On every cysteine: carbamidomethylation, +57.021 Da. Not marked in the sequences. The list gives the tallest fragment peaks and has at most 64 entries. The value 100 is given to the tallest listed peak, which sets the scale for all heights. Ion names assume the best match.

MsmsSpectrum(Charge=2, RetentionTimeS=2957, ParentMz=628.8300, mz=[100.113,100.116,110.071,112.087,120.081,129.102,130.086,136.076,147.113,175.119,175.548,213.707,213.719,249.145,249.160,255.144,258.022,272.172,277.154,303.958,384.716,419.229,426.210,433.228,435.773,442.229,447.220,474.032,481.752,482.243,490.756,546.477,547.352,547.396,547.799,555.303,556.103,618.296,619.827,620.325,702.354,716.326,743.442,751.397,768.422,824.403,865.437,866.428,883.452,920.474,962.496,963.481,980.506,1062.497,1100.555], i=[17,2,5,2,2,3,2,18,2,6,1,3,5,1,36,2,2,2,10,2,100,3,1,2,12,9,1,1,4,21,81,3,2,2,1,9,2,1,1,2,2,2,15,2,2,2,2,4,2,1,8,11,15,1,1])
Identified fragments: 175.119 (y1 +R) | 272.172 (y2 +P) | 555.303 (y4 +PW) | 768.422 (y6 +GR) | 384.716 (y6++) | 883.452 (y7 +N(+0.98)) | 442.229 (y7++) | 980.506 (y8 +P) | 490.756 (y8++) | 277.154 (b2 +YI) | 702.354 (b6) | 255.144 (y2-NH3) | 751.397 (y6-NH3) | 866.428 (y7-NH3) | 963.481 (y8-NH3) | 482.243 (y8-NH3++) | 249.160 (a2) | 619.827 (precursor-H2O++) | 426.210 (PN(+0.98)GR internal) | 112.087 (Imm-R-NH3) | 136.076 (Imm-Y)
Suggested sequence: YIPN(+0.98)GRPWPR - 0.99
Chemical formula: C59H85N17O14; Monoisotopic mass: 1255.6462 Da; Matched intensity: 74%; Bond coverage: 6 of 9; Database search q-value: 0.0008; Source protein: RNA-binding motif, single-stranded-interacting protein 1 (Rbms1, Q91W59); Organism: Mus musculus; Precursor neutral mass: 1255.645 Da; Residues whose order the peaks leave open: Y1-I2, G5-R6, P7-W8

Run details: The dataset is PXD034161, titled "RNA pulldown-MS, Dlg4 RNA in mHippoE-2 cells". The material is from Mus musculus. Sample conditions: strain: mHippoE-2; material: hippocampal cell line lysate; extract: RNA pulldown, streptavidin-agarose, biotin elution. Enzyme used for proteolysis: trypsin. The mass spectrometer used for acquisition was Q Exactive HF.